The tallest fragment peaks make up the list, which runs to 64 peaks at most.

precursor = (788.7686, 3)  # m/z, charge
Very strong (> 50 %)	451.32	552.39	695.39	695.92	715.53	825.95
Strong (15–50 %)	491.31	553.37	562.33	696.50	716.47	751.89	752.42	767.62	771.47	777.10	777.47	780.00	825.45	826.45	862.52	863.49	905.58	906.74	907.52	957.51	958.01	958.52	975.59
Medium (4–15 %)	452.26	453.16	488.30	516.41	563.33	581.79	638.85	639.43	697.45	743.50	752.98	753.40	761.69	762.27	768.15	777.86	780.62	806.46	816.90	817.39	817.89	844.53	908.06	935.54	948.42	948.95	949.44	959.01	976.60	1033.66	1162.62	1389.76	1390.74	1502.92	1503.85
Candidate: (tmtpro)-WAPFVQENLLM(ox)YTK(tmtpro)
Probability correct: 0.99
PTMs: a TMTpro tag on the N-terminus, oxidation on M11 and a TMTpro tag on K14
Molecular formula: C99[13C]14H172N20[15N]4O28S
Explained intensity: 59%
Bonds covered: 12 of 13
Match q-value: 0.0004
Measured neutral mass: 2363.284 Da
Peak identities: 552.39 y2+ | 695.39 b9++ | 451.32 y1+ | 715.53 y3+ | 825.45 b11++ | 862.52 y4+ | 751.89 b10++ | 780.00 y10++ | 958.52 y5-NH3+ | 562.33 b2+ | 863.49 y4+ isotope | 905.58 b5+ | 975.59 y5+ | 553.37 y2+ isotope | 957.51 b13++ or y5-H2O+ | 716.47 y3+ isotope | 491.31 b1+ | 1389.76 b9+ | 452.26 y1+ isotope | 1390.74 b9+ isotope | 844.53 y4-H2O+ or y11-H2O++ | 1502.92 b10+ | 976.60 y5+ isotope | 1033.66 b6+ | 1162.62 b7+ | 1503.85 b10+ isotope | 638.85 b8++ | 488.30 y5++ | 948.42 b13-H2O++ | 563.33 b2+ isotope | 806.46 b4+ | 581.79 b7++

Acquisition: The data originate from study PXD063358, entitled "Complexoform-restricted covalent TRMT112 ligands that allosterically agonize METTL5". The sample under study is from Homo sapiens. Peptides were generated by digestion with trypsin. Precursors were fragmented using CID. Fragment m/z values are accurate only to about 0.5.